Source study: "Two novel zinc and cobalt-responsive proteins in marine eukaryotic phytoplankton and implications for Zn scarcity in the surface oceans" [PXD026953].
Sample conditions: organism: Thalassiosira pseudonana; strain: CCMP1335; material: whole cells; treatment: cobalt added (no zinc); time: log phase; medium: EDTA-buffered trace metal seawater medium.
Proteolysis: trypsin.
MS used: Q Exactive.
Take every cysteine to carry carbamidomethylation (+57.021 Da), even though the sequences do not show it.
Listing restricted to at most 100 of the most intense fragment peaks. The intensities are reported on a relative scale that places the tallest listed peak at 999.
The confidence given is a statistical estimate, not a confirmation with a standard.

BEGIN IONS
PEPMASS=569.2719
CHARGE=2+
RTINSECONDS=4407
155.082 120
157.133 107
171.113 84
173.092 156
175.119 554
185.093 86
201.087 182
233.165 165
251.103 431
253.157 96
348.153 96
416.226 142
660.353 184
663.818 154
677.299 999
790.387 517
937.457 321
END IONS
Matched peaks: {"175.12": "y1", "677.30": "y5", "790.39": "y6", "937.46": "y7", "201.09": "b2", "348.15": "b3", "173.09": "a2"}
Assignment: EAFLNCLDR
Estimated confidence: secure, 99%
Molecular formula: C48H76N14O16S
Monoisotopic mass: 1136.5284 Da
Precursor error: +0.7 ppm
Share of listed intensity explained: 64%
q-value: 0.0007
Protein: Uncharacterized protein (THAPSDRAFT_2311, B8BU02)
Order taken from the database: E1-A2, N5-D8